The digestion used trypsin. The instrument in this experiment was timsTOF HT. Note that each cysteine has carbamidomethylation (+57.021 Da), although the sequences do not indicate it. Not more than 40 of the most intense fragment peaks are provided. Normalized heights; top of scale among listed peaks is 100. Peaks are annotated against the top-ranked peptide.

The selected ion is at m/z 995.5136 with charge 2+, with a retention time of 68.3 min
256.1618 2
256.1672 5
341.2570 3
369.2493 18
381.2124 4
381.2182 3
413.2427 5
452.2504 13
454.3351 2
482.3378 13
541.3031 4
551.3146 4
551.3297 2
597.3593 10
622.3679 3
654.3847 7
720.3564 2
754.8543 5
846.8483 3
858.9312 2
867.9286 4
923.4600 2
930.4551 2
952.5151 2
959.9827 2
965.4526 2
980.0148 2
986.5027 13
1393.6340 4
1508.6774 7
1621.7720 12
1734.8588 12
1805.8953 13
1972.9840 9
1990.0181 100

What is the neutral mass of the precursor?
From (m/z − 1.00728) × 2 we get 1989.013 Da.

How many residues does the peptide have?
Residues: 20.

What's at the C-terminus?
Lysine, i.e. K.

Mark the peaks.
381.2124  y3+
452.2504  y4+
551.3146  y5+
622.3679  y6+
1393.6340  y14+
1508.6774  y15+
754.8543  y15++
1621.7720  y16+
1734.8588  y17+
867.9286  y17++
1805.8953  y18+
959.9827  y19++
256.1672  b3+
369.2493  b4+
482.3378  b5+
597.3593  b6+
654.3847  b7+
952.5151  b10+
858.9312  y17-H2O++
341.2570  a4+
986.5027  parent-H2O++
1990.0181  parent+
413.2427  int. AILD

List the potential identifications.
AIAILDGPNSTDEAAVAYAK
Assignment confidence: confident

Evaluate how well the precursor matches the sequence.
Since the calculated m/z is 995.5100, the error works out to +3.6 ppm.